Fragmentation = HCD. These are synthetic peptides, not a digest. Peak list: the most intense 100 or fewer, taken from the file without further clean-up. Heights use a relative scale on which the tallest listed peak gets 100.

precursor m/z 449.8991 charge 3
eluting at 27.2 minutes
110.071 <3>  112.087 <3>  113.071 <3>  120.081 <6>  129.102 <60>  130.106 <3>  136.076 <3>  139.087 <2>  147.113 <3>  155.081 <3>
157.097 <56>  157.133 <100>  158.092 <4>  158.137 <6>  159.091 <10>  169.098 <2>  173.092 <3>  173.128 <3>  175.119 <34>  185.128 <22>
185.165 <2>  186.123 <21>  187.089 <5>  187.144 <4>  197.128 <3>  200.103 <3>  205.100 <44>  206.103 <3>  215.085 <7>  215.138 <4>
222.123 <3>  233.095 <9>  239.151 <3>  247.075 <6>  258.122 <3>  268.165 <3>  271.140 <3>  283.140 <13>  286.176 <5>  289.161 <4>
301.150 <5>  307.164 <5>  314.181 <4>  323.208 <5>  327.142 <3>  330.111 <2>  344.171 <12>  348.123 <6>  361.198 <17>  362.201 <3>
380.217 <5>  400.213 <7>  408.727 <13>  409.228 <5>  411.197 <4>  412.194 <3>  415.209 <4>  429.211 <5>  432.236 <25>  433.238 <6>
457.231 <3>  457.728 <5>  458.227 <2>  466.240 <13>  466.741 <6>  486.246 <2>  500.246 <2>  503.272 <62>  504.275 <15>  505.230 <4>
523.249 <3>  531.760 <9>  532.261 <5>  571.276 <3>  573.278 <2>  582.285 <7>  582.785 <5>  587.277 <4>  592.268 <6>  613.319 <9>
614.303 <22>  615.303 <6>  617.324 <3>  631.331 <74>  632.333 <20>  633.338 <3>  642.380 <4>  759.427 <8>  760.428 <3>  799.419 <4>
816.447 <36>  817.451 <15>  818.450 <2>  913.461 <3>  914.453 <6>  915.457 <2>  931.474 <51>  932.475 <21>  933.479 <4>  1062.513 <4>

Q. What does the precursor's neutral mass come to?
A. (m/z − 1.00728) × 3 = 1346.675 Da.

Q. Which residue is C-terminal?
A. R, that is, arginine.

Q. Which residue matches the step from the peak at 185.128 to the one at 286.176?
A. Gap: 101.048 | Match: threonine (T) | Residue mass: 101.048

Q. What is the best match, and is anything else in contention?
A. ALTMDGKQAAWR (0.99)

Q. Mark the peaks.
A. {"157.133": "a(2)", "631.331": "y(5)", "503.272": "y(4)", "931.474": "y(8)", "205.100": "internal TM-CO", "816.447": "y(7)", "175.119": "y(1)", "432.236": "y(3)", "185.128": "b(2)", "614.303": "y(5)-NH3", "932.475": "y(8) isotope", "186.123": "internal GK", "632.333": "y(5) isotope", "361.198": "y(2)", "504.275": "y(4) isotope", "817.451": "y(7) isotope", "466.240": "y(8)++", "408.727": "y(7)++", "344.171": "y(2)-NH3", "159.091": "immonium W", "233.095": "internal TM", "531.760": "y(9)++", "759.427": "y(6)", "400.213": "y(7)-NH3++", "582.285": "y(10)++", "215.085": "internal TM-H2O", "914.453": "y(8)-NH3", "158.137": "a(2) isotope", "466.741": "y(8)++ isotope", "433.238": "y(3) isotope", "348.123": "internal TMD", "615.303": "y(5)-NH3 isotope", "247.075": "internal MD", "301.150": "internal DGK", "409.228": "y(7)++ isotope", "532.261": "y(9)++ isotope", "582.785": "y(10)++ isotope", "380.217": "y(6)++", "457.728": "y(8)-NH3++", "429.211": "internal DGKQ", "286.176": "b(3)", "187.144": "internal LT-CO", "158.092": "y(1)-NH3", "314.181": "internal GKQ", "1062.513": "y(9)", "799.419": "y(7)-NH3", "933.479": "y(8) 2nd isotope", "415.209": "y(3)-NH3", "215.138": "internal LT", "206.103": "internal TM-CO isotope", "760.428": "y(6) isotope", "258.122": "internal AW", "913.461": "y(8)-H2O", "200.103": "internal QA", "523.249": "y(9)-NH3++", "112.087": "immonium R-NH3", "268.165": "b(3)-H2O", "362.201": "y(2) isotope", "271.140": "internal QAA", "633.338": "y(5) 2nd isotope", "197.128": "internal LT-H2O", "457.231": "y(8)-H2O++", "486.246": "y(4)-NH3", "573.278": "y(10)-H2O++", "915.457": "y(8)-NH3 isotope", "818.450": "y(7) 2nd isotope", "330.111": "internal TMD-H2O", "458.227": "y(8)-NH3++ isotope"}